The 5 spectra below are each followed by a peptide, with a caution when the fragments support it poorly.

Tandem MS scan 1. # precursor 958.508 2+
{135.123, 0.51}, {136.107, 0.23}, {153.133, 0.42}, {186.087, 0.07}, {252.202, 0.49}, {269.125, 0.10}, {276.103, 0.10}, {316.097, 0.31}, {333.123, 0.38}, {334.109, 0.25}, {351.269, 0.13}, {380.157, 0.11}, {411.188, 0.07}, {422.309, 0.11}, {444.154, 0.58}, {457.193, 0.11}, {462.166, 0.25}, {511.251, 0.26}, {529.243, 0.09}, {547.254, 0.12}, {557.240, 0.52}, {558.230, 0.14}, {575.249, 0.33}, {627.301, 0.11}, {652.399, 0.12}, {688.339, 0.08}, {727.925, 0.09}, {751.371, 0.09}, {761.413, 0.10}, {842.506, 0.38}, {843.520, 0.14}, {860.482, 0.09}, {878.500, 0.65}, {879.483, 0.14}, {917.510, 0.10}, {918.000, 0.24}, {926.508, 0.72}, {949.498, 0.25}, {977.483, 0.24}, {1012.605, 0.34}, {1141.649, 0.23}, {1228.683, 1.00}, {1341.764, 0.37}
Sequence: EGM(+15.99)QLISEK(+6.02)PETEAVVK(+6.02) [99%]
PTMs: oxidation on M3, a heavy SILAC label on K9 and a heavy SILAC label on K17; Formula: C69[13C]12H138N20O30S; Backbone bonds with an ion: 12 of 16; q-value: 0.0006; Protein's organism: Mus musculus; Order not fixed by the main ion series: E1-M3, P10-E11, T12-E13
Explained peaks:
{135.123, 0.51} <y1-H2O>, {136.107, 0.23} <y1-NH3>, {153.133, 0.42} <y1>, {186.087, 0.07} <unassigned>, {252.202, 0.49} <y2>, {269.125, 0.10} <unassigned>, {276.103, 0.10} <M(+15.99)Q internal>, {316.097, 0.31} <b3-H2O>, {333.123, 0.38} <GM(+15.99)Q internal>, {334.109, 0.25} <b3>, {351.269, 0.13} <y3>, {380.157, 0.11} <unassigned>, {411.188, 0.07} <unassigned>, {422.309, 0.11} <y4>, {444.154, 0.58} <b4-H2O>, {457.193, 0.11} <PETE internal>, {462.166, 0.25} <b4>, {511.251, 0.26} <b9-NH3^2+>, {529.243, 0.09} <unassigned>, {547.254, 0.12} <a5>, {557.240, 0.52} <b5-H2O>, {558.230, 0.14} <b5-NH3>, {575.249, 0.33} <b5>, {627.301, 0.11} <PETEAV internal>, {652.399, 0.12} <y6>, {688.339, 0.08} <b6>, {727.925, 0.09} <y13^2+>, {751.371, 0.09} <unassigned>, {761.413, 0.10} <unassigned>, {842.506, 0.38} <unassigned>, {843.520, 0.14} <unassigned>, {860.482, 0.09} <y8-H2O>, {878.500, 0.65} <y8>, {879.483, 0.14} <unassigned>, {917.510, 0.10} <unassigned>, {918.000, 0.24} <unassigned>, {926.508, 0.72} <p-CH4SO^2+>, {949.498, 0.25} <p-H2O^2+>, {977.483, 0.24} <unassigned>, {1012.605, 0.34} <y9>, {1141.649, 0.23} <y10>, {1228.683, 1.00} <y11>, {1341.764, 0.37} <y12>

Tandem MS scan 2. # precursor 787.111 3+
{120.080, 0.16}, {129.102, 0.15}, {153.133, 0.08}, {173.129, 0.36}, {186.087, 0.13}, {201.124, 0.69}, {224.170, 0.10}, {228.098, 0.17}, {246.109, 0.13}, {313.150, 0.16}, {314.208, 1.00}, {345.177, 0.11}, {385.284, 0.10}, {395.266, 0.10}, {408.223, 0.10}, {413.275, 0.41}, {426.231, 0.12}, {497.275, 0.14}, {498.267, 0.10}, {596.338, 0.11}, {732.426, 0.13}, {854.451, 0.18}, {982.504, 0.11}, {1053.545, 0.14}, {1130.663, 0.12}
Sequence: SLLVIPNTLAVNAAQDSTDLVAK(+6.02) [90%]
PTMs: a heavy SILAC label on K23; Formula: C97[13C]6H177N27O35; Backbone bonds with an ion: 8 of 22; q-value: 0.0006; Protein's organism: Mus musculus; Order not fixed by the main ion series: S1-L2, I5-A13, D16-V21
Explained peaks:
{120.080, 0.16} <unassigned>, {129.102, 0.15} <unassigned>, {153.133, 0.08} <y1>, {173.129, 0.36} <a2>, {186.087, 0.13} <NA internal>, {201.124, 0.69} <b2>, {224.170, 0.10} <y2>, {228.098, 0.17} <unassigned>, {246.109, 0.13} <unassigned>, {313.150, 0.16} <PNT internal>, {314.208, 1.00} <b3>, {345.177, 0.11} <unassigned>, {385.284, 0.10} <unassigned>, {395.266, 0.10} <b4-H2O>, {408.223, 0.10} <unassigned>, {413.275, 0.41} <b4>, {426.231, 0.12} <unassigned>, {497.275, 0.14} <PNTLA internal>, {498.267, 0.10} <unassigned>, {596.338, 0.11} <PNTLAV internal>, {732.426, 0.13} <unassigned>, {854.451, 0.18} <y8>, {982.504, 0.11} <y9>, {1053.545, 0.14} <y10>, {1130.663, 0.12} <unassigned>

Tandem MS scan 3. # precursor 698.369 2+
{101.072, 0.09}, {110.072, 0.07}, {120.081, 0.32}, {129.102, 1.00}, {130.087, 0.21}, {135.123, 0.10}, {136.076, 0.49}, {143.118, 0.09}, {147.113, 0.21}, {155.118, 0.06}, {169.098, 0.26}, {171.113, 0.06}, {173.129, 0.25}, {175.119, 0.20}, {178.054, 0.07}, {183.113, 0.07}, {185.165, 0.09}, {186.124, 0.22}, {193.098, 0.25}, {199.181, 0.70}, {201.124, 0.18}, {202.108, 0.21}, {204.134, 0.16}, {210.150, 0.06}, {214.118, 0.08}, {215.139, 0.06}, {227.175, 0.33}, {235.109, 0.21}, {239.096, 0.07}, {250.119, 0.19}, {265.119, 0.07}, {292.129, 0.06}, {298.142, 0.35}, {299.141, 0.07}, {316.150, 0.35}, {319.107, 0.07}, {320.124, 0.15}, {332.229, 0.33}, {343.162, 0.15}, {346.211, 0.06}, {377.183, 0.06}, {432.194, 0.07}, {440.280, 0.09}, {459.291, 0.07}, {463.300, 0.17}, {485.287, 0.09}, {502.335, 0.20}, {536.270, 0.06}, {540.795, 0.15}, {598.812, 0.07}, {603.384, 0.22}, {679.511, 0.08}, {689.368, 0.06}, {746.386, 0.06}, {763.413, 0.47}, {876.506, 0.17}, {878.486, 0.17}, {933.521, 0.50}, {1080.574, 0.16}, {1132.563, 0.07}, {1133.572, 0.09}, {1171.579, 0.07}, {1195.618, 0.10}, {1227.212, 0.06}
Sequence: LSDFGLC(+57.02)TGLK(+57.02)K [75%]
Explained peaks:
{101.072, 0.09} <unassigned>, {110.072, 0.07} <unassigned>, {120.081, 0.32} <immonium F>, {129.102, 1.00} <y1-H2O>, {130.087, 0.21} <y1-NH3>, {135.123, 0.10} <unassigned>, {136.076, 0.49} <unassigned>, {143.118, 0.09} <unassigned>, {147.113, 0.21} <y1>, {155.118, 0.06} <unassigned>, {169.098, 0.26} <unassigned>, {171.113, 0.06} <unassigned>, {173.129, 0.25} <a2>, {175.119, 0.20} <unassigned>, {178.054, 0.07} <unassigned>, {183.113, 0.07} <b2-H2O>, {185.165, 0.09} <unassigned>, {186.124, 0.22} <unassigned>, {193.098, 0.25} <unassigned>, {199.181, 0.70} <unassigned>, {201.124, 0.18} <b2>, {202.108, 0.21} <unassigned>, {204.134, 0.16} <unassigned>, {210.150, 0.06} <unassigned>, {214.118, 0.08} <unassigned>, {215.139, 0.06} <unassigned>, {227.175, 0.33} <unassigned>, {235.109, 0.21} <unassigned>, {239.096, 0.07} <unassigned>, {250.119, 0.19} <unassigned>, {265.119, 0.07} <unassigned>, {292.129, 0.06} <unassigned>, {298.142, 0.35} <b3-H2O>, {299.141, 0.07} <unassigned>, {316.150, 0.35} <b3>, {319.107, 0.07} <C(+57.02)TG internal>, {320.124, 0.15} <DFG internal>, {332.229, 0.33} <y2>, {343.162, 0.15} <unassigned>, {346.211, 0.06} <unassigned>, {377.183, 0.06} <unassigned>, {432.194, 0.07} <GLC(+57.02)T internal>, {440.280, 0.09} <unassigned>, {459.291, 0.07} <unassigned>, {463.300, 0.17} <unassigned>, {485.287, 0.09} <unassigned>, {502.335, 0.20} <y4>, {536.270, 0.06} <unassigned>, {540.795, 0.15} <y9^2+>, {598.812, 0.07} <unassigned>, {603.384, 0.22} <y5>, {679.511, 0.08} <unassigned>, {689.368, 0.06} <p-H2O^2+>, {746.386, 0.06} <y6-NH3>, {763.413, 0.47} <y6>, {876.506, 0.17} <y7>, {878.486, 0.17} <unassigned>, {933.521, 0.50} <y8>, {1080.574, 0.16} <unassigned>, {1132.563, 0.07} <unassigned>, {1133.572, 0.09} <unassigned>, {1171.579, 0.07} <unassigned>, {1195.618, 0.10} <y10>, {1227.212, 0.06} <unassigned>

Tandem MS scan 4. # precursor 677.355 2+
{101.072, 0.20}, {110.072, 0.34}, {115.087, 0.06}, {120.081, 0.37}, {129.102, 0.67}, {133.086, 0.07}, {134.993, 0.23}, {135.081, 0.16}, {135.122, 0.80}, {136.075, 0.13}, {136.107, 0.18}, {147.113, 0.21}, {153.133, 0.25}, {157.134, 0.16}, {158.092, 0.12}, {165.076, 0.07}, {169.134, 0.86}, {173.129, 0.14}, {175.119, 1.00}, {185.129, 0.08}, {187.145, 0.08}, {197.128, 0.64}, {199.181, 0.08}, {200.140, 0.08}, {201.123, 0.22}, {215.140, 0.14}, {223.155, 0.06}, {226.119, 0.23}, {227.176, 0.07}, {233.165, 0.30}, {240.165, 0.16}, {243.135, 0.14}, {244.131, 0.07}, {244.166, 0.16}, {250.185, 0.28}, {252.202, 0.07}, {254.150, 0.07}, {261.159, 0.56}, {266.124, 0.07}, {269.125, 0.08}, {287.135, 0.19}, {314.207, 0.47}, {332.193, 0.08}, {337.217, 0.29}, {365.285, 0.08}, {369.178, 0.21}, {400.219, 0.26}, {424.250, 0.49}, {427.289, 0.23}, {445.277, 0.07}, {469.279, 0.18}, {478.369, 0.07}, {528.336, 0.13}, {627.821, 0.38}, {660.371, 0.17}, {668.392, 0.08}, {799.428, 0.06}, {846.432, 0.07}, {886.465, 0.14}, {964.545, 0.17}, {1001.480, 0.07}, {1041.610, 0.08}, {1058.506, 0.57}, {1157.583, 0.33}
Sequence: VPVGDSFLDSPSK(+6.02) [99%]
PTMs: a heavy SILAC label on K13; Formula: C54[13C]6H94N14O21; Backbone bonds with an ion: 10 of 12; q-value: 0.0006; Protein's organism: Mus musculus; Order not fixed by the main ion series: F7-D9
Explained peaks:
{101.072, 0.20} <unassigned>, {110.072, 0.34} <unassigned>, {115.087, 0.06} <unassigned>, {120.081, 0.37} <immonium F>, {129.102, 0.67} <unassigned>, {133.086, 0.07} <unassigned>, {134.993, 0.23} <unassigned>, {135.081, 0.16} <unassigned>, {135.122, 0.80} <y1-H2O>, {136.075, 0.13} <unassigned>, {136.107, 0.18} <y1-NH3>, {147.113, 0.21} <unassigned>, {153.133, 0.25} <y1>, {157.134, 0.16} <unassigned>, {158.092, 0.12} <unassigned>, {165.076, 0.07} <unassigned>, {169.134, 0.86} <a2>, {173.129, 0.14} <unassigned>, {175.119, 1.00} <unassigned>, {185.129, 0.08} <unassigned>, {187.145, 0.08} <unassigned>, {197.128, 0.64} <b2>, {199.181, 0.08} <unassigned>, {200.140, 0.08} <unassigned>, {201.123, 0.22} <unassigned>, {215.140, 0.14} <unassigned>, {223.155, 0.06} <unassigned>, {226.119, 0.23} <unassigned>, {227.176, 0.07} <unassigned>, {233.165, 0.30} <unassigned>, {240.165, 0.16} <y2>, {243.135, 0.14} <unassigned>, {244.131, 0.07} <unassigned>, {244.166, 0.16} <unassigned>, {250.185, 0.28} <unassigned>, {252.202, 0.07} <unassigned>, {254.150, 0.07} <PVG internal>, {261.159, 0.56} <unassigned>, {266.124, 0.07} <unassigned>, {269.125, 0.08} <unassigned>, {287.135, 0.19} <unassigned>, {314.207, 0.47} <unassigned>, {332.193, 0.08} <unassigned>, {337.217, 0.29} <y3>, {365.285, 0.08} <unassigned>, {369.178, 0.21} <PVGD internal>, {400.219, 0.26} <y7^2+>, {424.250, 0.49} <y4>, {427.289, 0.23} <unassigned>, {445.277, 0.07} <unassigned>, {469.279, 0.18} <unassigned>, {478.369, 0.07} <unassigned>, {528.336, 0.13} <unassigned>, {627.821, 0.38} <y12^2+>, {660.371, 0.17} <unassigned>, {668.392, 0.08} <unassigned>, {799.428, 0.06} <y7>, {846.432, 0.07} <unassigned>, {886.465, 0.14} <y8>, {964.545, 0.17} <unassigned>, {1001.480, 0.07} <y9>, {1041.610, 0.08} <unassigned>, {1058.506, 0.57} <y10>, {1157.583, 0.33} <y11>

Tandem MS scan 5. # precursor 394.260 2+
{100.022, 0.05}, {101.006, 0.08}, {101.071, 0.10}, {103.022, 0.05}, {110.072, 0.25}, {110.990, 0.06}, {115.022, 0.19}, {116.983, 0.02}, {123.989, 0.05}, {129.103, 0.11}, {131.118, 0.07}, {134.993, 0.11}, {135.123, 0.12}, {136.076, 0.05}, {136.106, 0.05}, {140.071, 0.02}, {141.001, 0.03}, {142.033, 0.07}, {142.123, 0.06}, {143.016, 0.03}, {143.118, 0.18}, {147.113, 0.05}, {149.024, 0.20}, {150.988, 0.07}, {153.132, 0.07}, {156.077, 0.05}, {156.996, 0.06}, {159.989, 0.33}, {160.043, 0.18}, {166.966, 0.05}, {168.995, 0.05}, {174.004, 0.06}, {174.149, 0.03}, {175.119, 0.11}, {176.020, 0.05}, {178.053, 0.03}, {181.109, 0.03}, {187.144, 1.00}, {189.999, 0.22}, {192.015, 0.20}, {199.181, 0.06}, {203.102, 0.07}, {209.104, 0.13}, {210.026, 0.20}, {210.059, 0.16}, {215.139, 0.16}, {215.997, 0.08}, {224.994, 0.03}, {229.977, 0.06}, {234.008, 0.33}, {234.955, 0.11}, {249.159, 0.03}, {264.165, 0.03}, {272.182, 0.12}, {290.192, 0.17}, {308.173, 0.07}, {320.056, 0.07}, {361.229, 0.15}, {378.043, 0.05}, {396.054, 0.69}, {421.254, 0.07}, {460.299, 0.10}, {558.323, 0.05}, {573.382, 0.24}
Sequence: TIIVAHK(+6.02) [99%]
PTMs: a heavy SILAC label on K7; Formula: C30[13C]6H64N10O9; Backbone bonds with an ion: 5 of 6; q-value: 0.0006; Protein's organism: Mus musculus; Order not fixed by the main ion series: T1-I2
Explained peaks:
{100.022, 0.05} <unassigned>, {101.006, 0.08} <unassigned>, {101.071, 0.10} <unassigned>, {103.022, 0.05} <unassigned>, {110.072, 0.25} <immonium H>, {110.990, 0.06} <unassigned>, {115.022, 0.19} <unassigned>, {116.983, 0.02} <unassigned>, {123.989, 0.05} <unassigned>, {129.103, 0.11} <unassigned>, {131.118, 0.07} <unassigned>, {134.993, 0.11} <unassigned>, {135.123, 0.12} <y1-H2O>, {136.076, 0.05} <unassigned>, {136.106, 0.05} <y1-NH3>, {140.071, 0.02} <unassigned>, {141.001, 0.03} <unassigned>, {142.033, 0.07} <unassigned>, {142.123, 0.06} <unassigned>, {143.016, 0.03} <unassigned>, {143.118, 0.18} <unassigned>, {147.113, 0.05} <unassigned>, {149.024, 0.20} <unassigned>, {150.988, 0.07} <unassigned>, {153.132, 0.07} <y1>, {156.077, 0.05} <unassigned>, {156.996, 0.06} <unassigned>, {159.989, 0.33} <unassigned>, {160.043, 0.18} <unassigned>, {166.966, 0.05} <unassigned>, {168.995, 0.05} <unassigned>, {174.004, 0.06} <unassigned>, {174.149, 0.03} <unassigned>, {175.119, 0.11} <unassigned>, {176.020, 0.05} <unassigned>, {178.053, 0.03} <unassigned>, {181.109, 0.03} <unassigned>, {187.144, 1.00} <a2>, {189.999, 0.22} <unassigned>, {192.015, 0.20} <unassigned>, {199.181, 0.06} <unassigned>, {203.102, 0.07} <unassigned>, {209.104, 0.13} <unassigned>, {210.026, 0.20} <unassigned>, {210.059, 0.16} <unassigned>, {215.139, 0.16} <b2>, {215.997, 0.08} <unassigned>, {224.994, 0.03} <unassigned>, {229.977, 0.06} <unassigned>, {234.008, 0.33} <unassigned>, {234.955, 0.11} <unassigned>, {249.159, 0.03} <unassigned>, {264.165, 0.03} <unassigned>, {272.182, 0.12} <y2-H2O>, {290.192, 0.17} <y2>, {308.173, 0.07} <VAH internal>, {320.056, 0.07} <unassigned>, {361.229, 0.15} <y3>, {378.043, 0.05} <unassigned>, {396.054, 0.69} <unassigned>, {421.254, 0.07} <IVAH internal>, {460.299, 0.10} <y4>, {558.323, 0.05} <unassigned>, {573.382, 0.24} <y5>

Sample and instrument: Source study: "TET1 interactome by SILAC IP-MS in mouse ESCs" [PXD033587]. Biological source: Mus musculus. The sample: material: embryonic stem cells; silac mix: Tet1 FLAG IP (light) vs empty vector IP (heavy). Proteolysis: trypsin. Mass spectrometer: LTQ Orbitrap Velos. Fragmentation method: HCD.